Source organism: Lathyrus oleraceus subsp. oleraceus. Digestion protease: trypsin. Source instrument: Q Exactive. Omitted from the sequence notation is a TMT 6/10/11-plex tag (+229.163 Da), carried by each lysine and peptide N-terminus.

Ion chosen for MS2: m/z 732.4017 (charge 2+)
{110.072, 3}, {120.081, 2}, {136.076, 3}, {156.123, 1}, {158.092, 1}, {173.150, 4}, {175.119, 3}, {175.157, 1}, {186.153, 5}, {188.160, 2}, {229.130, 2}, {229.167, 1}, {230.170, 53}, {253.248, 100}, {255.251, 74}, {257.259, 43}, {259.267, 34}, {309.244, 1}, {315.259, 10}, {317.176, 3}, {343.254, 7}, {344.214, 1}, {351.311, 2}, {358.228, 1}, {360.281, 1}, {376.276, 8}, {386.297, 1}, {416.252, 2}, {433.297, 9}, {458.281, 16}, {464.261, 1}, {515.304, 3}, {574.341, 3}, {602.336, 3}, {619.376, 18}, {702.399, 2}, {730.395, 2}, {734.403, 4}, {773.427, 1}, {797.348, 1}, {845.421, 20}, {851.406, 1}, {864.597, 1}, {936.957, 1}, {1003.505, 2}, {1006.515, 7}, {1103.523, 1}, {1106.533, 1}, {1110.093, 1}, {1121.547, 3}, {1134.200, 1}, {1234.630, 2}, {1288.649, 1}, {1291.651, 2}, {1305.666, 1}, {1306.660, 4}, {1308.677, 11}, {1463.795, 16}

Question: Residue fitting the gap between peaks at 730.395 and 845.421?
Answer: Taking the difference yields 115.026, in agreement with aspartate (D), residue mass 115.027.

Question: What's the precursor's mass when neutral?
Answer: 1462.789 Da, which is the difference m/z − 1.00728 multiplied by 2.

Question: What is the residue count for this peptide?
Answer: Peptide length = 9 residues.

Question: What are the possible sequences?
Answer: IDGSQDWGK [confident]

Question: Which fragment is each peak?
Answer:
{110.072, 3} ?, {120.081, 2} ?, {136.076, 3} ?, {156.123, 1} ?, {158.092, 1} ?, {173.150, 4} ?, {175.119, 3} ?, {175.157, 1} ?, {186.153, 5} ?, {188.160, 2} ?, {229.130, 2} ?, {229.167, 1} ?, {230.170, 53} cleaved tag, {253.248, 100} ?, {255.251, 74} ?, {257.259, 43} ?, {259.267, 34} ?, {309.244, 1} ?, {315.259, 10} a1, {317.176, 3} ?, {343.254, 7} b1, {344.214, 1} ?, {351.311, 2} ?, {358.228, 1} ?, {360.281, 1} ?, {376.276, 8} y1, {386.297, 1} ?, {416.252, 2} ?, {433.297, 9} y2, {458.281, 16} b2, {464.261, 1} ?, {515.304, 3} b3, {574.341, 3} a4, {602.336, 3} b4, {619.376, 18} y3, {702.399, 2} a5, {730.395, 2} b5, {734.403, 4} y4, {773.427, 1} ?, {797.348, 1} ?, {845.421, 20} b6, {851.406, 1} ?, {864.597, 1} ?, {936.957, 1} ?, {1003.505, 2} ?, {1006.515, 7} y7, {1103.523, 1} y8-H2O, {1106.533, 1} ?, {1110.093, 1} ?, {1121.547, 3} y8, {1134.200, 1} ?, {1234.630, 2} ?, {1288.649, 1} ?, {1291.651, 2} ?, {1305.666, 1} ?, {1306.660, 4} ?, {1308.677, 11} ?, {1463.795, 16} precursor

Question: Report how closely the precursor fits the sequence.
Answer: Theoretical m/z = 732.3984, thus error = +4.5 ppm.

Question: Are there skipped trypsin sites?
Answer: No missed sites.

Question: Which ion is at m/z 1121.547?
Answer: The m/z 1121.547 peak is y8, meaning the last 8 residues (DGSQDWGK), charge 1+.